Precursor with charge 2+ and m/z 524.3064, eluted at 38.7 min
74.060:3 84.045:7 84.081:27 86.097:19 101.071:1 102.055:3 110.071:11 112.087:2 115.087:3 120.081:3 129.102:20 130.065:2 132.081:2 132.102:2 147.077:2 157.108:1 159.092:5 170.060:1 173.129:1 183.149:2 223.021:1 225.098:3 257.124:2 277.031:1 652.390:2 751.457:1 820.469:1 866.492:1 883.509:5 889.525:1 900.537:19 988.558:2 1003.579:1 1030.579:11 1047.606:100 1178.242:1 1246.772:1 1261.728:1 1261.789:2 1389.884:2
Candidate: RAIARTVNF, 60%
Neutral mass: 1046.598 Da
Peak identities:
m/z 1047.606: precursor
m/z 86.097: immonium L/I
m/z 120.081: immonium F
m/z 74.060: immonium T
m/z 652.390: b6-17
m/z 112.087: immonium R-17
m/z 820.469: y7
m/z 751.457: b7-17

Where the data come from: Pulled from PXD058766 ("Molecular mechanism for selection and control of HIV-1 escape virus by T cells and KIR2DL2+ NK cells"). Species listed for the study: Homo sapiens and Human immunodeficiency virus 1. Experimental condition: strain: CD4.221-C*12:02; material: B lymphoblastoid cells; treatment: HIV-1 NL4-3 PolV472A infection; genotype: virus Pol V472A mutant; time: 3 days post infection; extract: HLA class I peptides (W6/32 immunoprecipitation); fraction: even fraction pool. No protease was added before measurement. Spectra from Q Exactive HF.